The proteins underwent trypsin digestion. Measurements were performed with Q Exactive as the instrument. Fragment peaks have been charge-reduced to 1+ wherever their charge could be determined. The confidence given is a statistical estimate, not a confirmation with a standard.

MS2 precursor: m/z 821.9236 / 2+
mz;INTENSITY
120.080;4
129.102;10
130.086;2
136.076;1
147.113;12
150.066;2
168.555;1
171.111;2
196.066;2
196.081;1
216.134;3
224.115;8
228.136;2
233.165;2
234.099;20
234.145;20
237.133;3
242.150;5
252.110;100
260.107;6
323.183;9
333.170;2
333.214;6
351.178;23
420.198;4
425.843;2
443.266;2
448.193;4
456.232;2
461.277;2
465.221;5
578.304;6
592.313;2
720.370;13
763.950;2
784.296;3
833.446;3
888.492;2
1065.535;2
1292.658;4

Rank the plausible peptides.
GGHVNLTMLGAMQVSK
Estimated confidence: 99%

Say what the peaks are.
147.113 -> y1; 234.145 -> y2; 333.214 -> y3; 461.277 -> y4; 592.313 -> y5; 720.370 -> y7; 833.446 -> y8; 1065.535 -> y10; 1292.658 -> y12; 252.110 -> b3; 351.178 -> b4; 465.221 -> b5; 578.304 -> b6; 129.102 -> y1-H2O; 130.086 -> y1-NH3; 216.134 -> y2-H2O; 443.266 -> y4-H2O; 234.099 -> b3-H2O; 333.170 -> b4-H2O; 448.193 -> b5-NH3; 224.115 -> a3; 323.183 -> a4; 171.111 -> internal LG; 228.136 -> internal NL; 237.133 -> internal HV; 242.150 -> internal LGA; 260.107 -> internal MQ

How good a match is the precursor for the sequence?
The expected m/z is 821.9238, making the error -0.3 ppm.